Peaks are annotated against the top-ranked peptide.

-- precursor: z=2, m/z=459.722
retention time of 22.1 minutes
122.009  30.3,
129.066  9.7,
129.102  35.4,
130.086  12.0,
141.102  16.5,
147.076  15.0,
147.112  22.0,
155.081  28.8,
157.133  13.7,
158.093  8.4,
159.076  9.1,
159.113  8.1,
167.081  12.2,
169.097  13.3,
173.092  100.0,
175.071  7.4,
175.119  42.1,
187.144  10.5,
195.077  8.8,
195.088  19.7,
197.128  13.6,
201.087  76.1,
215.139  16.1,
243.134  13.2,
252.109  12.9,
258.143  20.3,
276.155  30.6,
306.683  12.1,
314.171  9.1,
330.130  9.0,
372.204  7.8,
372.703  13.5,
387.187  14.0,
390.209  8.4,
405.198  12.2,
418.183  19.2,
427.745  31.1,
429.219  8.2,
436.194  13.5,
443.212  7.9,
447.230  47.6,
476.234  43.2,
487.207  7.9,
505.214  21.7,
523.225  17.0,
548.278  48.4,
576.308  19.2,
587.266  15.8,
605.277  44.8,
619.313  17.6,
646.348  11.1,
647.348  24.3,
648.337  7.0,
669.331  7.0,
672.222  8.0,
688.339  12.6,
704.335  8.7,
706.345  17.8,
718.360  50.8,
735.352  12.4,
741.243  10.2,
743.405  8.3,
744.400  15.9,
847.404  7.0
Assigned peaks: 147.112: y1+, 276.155: y2+, 405.198: y3+, 476.234: y4+, 605.277: y5+, 718.360: y6+, 847.404: y7+, 201.087: b2+, 314.171: b3+, 443.212: b4+, 129.102: y1-H2O+, 130.086: y1-NH3+, 258.143: y2-H2O+, 387.187: y3-H2O+, 587.266: y5-H2O+, 173.092: a2+, 330.130: internal EAE
Candidate peptides:
- AEIEAEEK (99%)
Formula: C38H63N9O17 | Calculated mass: 917.4342 Da | Share of listed intensity explained: 41% | Bonds covered: 7 of 7 | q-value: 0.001 | Order taken from the database: none

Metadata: The sample was taken from Marchantia polymorpha. Cleaved with trypsin. Spectra were acquired by HCD fragmentation; the instrument was Orbitrap Exploris 480.